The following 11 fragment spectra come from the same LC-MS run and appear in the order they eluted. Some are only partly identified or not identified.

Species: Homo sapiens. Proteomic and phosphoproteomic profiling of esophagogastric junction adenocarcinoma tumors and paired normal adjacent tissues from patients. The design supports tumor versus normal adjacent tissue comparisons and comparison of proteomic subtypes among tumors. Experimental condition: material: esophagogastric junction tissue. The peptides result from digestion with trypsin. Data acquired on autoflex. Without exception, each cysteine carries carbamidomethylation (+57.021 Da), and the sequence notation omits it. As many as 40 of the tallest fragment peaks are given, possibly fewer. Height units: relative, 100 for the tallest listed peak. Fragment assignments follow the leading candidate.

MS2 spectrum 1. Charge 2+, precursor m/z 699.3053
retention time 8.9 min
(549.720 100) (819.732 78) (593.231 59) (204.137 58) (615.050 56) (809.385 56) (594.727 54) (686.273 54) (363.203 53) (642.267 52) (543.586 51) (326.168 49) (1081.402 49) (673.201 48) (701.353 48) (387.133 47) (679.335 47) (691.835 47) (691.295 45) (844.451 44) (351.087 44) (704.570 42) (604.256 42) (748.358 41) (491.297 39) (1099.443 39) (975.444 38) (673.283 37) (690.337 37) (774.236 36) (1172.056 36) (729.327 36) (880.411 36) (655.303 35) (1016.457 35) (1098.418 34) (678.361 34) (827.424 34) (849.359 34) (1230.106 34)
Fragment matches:
1098.418: y9
549.720: y9(2+)
593.231: y10(2+) +S
1081.402: y9-NH3
Candidate: VLSPEDDDDHQK
Confidence: 40%
Alternative assignments: something unlisted (confidence 60%)
Neutral mass: 1396.596 Da

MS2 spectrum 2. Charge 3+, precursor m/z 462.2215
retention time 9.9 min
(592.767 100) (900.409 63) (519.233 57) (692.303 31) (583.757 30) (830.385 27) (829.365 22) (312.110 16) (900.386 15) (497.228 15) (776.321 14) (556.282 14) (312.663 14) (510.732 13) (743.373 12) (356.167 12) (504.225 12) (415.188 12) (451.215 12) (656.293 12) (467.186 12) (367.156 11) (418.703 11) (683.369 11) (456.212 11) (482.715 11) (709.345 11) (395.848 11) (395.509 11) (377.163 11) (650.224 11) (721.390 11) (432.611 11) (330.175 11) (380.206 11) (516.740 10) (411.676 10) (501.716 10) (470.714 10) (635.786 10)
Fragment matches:
692.303: y6
829.365: y7 +H
415.188: y7(2+)
900.409: y8 +A
519.233: y9(2+) +H
592.767: y10(2+) +F
556.282: b5
583.757: y10-H2O(2+)
330.175: b3-H2O
456.212: precursor-H2O(3+)
356.167: int. FHA
467.186: int. AHEE
Candidate: SLFHAHEEATDK
Confidence: 90%
Calculated monoisotopic mass: 1383.6419 Da
Error: +0.6 ppm
Source protein: Dedicator of cytokinesis protein 2 (DOCK2, Q92608)
Organism: Homo sapiens
Neutral mass: 1383.643 Da
Cleavage: one end was not made by the enzyme

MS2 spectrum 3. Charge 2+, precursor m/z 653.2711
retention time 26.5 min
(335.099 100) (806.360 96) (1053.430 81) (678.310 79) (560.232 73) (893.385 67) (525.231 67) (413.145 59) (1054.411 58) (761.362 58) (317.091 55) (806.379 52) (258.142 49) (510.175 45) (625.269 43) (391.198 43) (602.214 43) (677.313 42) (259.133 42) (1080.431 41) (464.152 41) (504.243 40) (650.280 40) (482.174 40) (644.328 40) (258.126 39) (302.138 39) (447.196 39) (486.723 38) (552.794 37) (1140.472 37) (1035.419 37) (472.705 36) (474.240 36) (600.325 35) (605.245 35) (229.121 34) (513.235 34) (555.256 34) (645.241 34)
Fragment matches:
413.145: y3 +CSF
258.142: b2 +KE
678.310: b6
806.360: b7 +Q
893.385: b8 +S
447.196: b8(2+)
1053.430: b9 +C
1140.472: b10 +S
482.174: y4-H2O
513.235: b5-H2O
1035.419: b9-H2O
317.091: int. SCS-H2O
335.099: int. SCS
Candidate: KEEGSFQSCSF
Confidence: 98%
Calculated monoisotopic mass: 1304.5343 Da
Error: -5.1 ppm
Source protein: Gremlin-1 (GREM1, O60565)
Organism: Homo sapiens
Neutral mass: 1304.528 Da
Cleavage: one end was not made by the enzyme

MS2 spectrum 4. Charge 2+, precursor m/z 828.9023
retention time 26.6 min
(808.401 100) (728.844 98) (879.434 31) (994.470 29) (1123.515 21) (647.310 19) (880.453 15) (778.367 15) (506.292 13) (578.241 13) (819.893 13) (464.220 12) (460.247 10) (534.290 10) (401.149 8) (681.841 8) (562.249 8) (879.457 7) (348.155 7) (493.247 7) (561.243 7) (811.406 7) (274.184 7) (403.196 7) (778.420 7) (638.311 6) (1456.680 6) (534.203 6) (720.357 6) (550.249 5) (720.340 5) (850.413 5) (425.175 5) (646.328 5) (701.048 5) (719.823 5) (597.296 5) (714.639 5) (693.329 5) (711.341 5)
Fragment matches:
274.184: y2 +VR
460.247: y4 +GE
711.341: y7 +GGH
808.401: y8 +P
879.434: y9 +A
994.470: y10 +D
1123.515: y11 +E
647.310: y13(2+) +GL
1456.680: y14 +Y
728.844: y14(2+)
534.290: b5
778.367: b7 +ED
693.329: y7-H2O
638.311: y13-H2O(2+)
720.340: y14-NH3(2+)
403.196: b4-H2O
506.292: a5
819.893: precursor-H2O(2+)
Candidate: TVYGLEDAPGGHGEVR
Confidence: 99%
Calculated monoisotopic mass: 1655.7903 Da
Error: -0.2 ppm
Source protein: Acyl-CoA dehydrogenase family member 10 (ACAD10, Q6JQN1)
Organism: Homo sapiens
Neutral mass: 1655.790 Da
Cleavage: one end was not made by the enzyme

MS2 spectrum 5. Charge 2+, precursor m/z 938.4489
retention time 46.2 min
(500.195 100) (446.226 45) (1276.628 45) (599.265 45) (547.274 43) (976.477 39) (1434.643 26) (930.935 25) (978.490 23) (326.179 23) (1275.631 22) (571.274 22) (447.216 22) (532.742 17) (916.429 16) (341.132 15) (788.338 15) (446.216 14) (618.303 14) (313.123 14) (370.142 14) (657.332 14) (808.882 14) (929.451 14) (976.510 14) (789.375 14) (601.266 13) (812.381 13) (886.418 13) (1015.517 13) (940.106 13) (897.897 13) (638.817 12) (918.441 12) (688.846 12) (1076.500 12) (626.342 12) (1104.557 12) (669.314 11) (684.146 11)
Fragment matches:
446.226: y4
547.274: y5 +T
618.303: y6 +A
808.882: y15-NH3(2+)
669.314: b6-NH3
929.451: precursor-H2O(2+)
Candidate: IETVNESWN[+0.9840]ALATPSDK
Confidence: 25%
Alternative assignments: IETVN[+0.9840]ESWNALATPSDK (confidence 25%); IETVNESWNALATPSDK at M+1 (confidence 5%); something unlisted (confidence 45%)
Neutral mass: 1874.883 Da

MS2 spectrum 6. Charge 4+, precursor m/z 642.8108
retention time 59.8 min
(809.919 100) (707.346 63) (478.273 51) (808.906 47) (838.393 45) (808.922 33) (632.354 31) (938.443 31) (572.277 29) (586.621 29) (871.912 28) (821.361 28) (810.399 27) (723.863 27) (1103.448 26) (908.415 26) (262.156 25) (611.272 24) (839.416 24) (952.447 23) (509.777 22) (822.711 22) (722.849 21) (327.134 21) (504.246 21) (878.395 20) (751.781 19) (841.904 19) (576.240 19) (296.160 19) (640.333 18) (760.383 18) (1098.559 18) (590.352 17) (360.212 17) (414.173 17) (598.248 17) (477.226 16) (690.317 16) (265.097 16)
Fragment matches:
262.156: y2 +SR
611.272: y5 +AYN[+0.9840]
1098.559: y9
760.383: y13(2+)
808.906: y14(2+) +P
478.273: b4
707.346: b6 +ND
838.393: b7 +M
952.447: b8 +N
690.317: b6-NH3
821.361: b7-NH3
632.354: int. PGNLHL
Candidate: QHIVNDMNPGNLHLFINAYN[+0.9840]SR
Confidence: 80%
Alternative assignments: something unlisted (confidence 20%)
Neutral mass: 2567.214 Da

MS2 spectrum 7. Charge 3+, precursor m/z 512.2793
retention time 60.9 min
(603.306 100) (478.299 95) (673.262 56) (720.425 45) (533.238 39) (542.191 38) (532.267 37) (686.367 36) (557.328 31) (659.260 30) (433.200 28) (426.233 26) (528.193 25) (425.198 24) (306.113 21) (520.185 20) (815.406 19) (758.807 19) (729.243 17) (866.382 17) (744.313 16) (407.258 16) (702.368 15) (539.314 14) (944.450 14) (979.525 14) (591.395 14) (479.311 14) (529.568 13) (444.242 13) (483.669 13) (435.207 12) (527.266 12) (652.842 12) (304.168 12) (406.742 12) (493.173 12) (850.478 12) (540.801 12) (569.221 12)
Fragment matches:
407.258: y3 +FLK
478.299: y4 +A
720.425: y6 +EI
444.242: b4
557.328: b5 +L
686.367: b6 +Q[+0.9840]
815.406: b7 +E
944.450: b8 +E
426.233: b4-H2O
539.314: b5-H2O
Candidate: KVESLQ[+0.9840]EEIAFLK
Confidence: 99%
Calculated monoisotopic mass: 1533.8290 Da
Error: -8.4 ppm
Source protein: Vimentin (VIM, P08670)
Organism: Homo sapiens
Neutral mass: 1533.816 Da

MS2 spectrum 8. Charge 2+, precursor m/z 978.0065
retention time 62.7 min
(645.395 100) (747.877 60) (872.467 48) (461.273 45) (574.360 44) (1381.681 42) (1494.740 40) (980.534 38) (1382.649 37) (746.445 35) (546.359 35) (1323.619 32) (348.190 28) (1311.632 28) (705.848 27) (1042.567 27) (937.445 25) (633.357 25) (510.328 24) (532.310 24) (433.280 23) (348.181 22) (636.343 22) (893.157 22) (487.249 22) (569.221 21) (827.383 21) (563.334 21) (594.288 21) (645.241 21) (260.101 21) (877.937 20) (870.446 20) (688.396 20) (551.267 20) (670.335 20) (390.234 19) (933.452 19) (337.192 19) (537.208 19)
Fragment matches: -
Candidate: unassigned
Neutral mass: 1953.998 Da

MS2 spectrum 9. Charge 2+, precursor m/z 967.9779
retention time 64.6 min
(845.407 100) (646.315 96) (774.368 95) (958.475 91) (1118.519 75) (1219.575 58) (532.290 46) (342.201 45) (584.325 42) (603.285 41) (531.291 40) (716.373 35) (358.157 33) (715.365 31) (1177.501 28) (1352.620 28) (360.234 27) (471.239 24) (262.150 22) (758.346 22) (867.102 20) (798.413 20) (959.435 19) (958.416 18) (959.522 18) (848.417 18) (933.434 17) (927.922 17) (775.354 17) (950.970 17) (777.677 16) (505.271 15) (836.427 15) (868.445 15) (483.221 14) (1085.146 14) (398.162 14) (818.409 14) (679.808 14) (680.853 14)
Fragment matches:
262.150: y2 +SR
531.291: y5 +PTA
646.315: y6 +D
774.368: y7 +Q
845.407: y8 +A
1118.519: y10 +CL
1219.575: y11 +T
342.201: b3 +LID
584.325: b5 +LE
715.365: b6 +M
471.239: y9-NH3(2+)
358.157: int. DLE
532.290: y5 isotope
716.373: b6 isotope
Candidate: LIDLEMTCLAQDPTASR at M+1
Confidence: 99%
Calculated monoisotopic mass: 1932.9285 Da
Source protein: Ectopic P granules protein 5 homolog (EPG5, Q9HCE0)
Organism: Homo sapiens
Neutral mass: 1933.941 Da (M+1 peak)

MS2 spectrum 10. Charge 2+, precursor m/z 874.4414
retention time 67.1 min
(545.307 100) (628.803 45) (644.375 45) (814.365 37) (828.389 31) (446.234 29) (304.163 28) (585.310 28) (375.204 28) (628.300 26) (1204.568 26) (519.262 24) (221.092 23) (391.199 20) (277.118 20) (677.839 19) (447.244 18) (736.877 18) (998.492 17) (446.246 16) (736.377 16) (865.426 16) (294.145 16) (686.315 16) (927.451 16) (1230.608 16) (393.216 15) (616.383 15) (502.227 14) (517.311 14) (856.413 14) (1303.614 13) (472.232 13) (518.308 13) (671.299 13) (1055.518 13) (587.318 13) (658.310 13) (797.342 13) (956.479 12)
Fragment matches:
221.092: y2 +AM
391.199: y4 +IG
519.262: y5 +Q
304.163: b3 +GFV
375.204: b4 +A
446.246: b5 +A
545.307: b6 +V
644.375: b7 +V
502.227: y5-NH3
956.479: b11-NH3
517.311: a6
616.383: a7
865.426: precursor-H2O(2+)
Candidate: GFVAAVVNGSAQGAQIGAM
Confidence: 90%
Calculated monoisotopic mass: 1746.8723 Da
Error: -2.3 ppm
Source protein: Thymidine phosphorylase (TYMP, P19971)
Organism: Homo sapiens
Neutral mass: 1746.868 Da
Cleavage: one end was not made by the enzyme

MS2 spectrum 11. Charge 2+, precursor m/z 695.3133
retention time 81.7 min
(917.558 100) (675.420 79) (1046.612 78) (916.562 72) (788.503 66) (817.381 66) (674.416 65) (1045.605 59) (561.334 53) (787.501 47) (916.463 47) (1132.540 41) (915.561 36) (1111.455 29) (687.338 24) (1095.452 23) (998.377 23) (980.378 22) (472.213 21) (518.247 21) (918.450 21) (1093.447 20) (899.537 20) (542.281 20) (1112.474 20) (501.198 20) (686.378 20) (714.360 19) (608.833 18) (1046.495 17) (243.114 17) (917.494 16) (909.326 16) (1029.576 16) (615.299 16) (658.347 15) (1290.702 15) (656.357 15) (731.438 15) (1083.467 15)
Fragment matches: -
Candidate: unassigned
Neutral mass: 1388.612 Da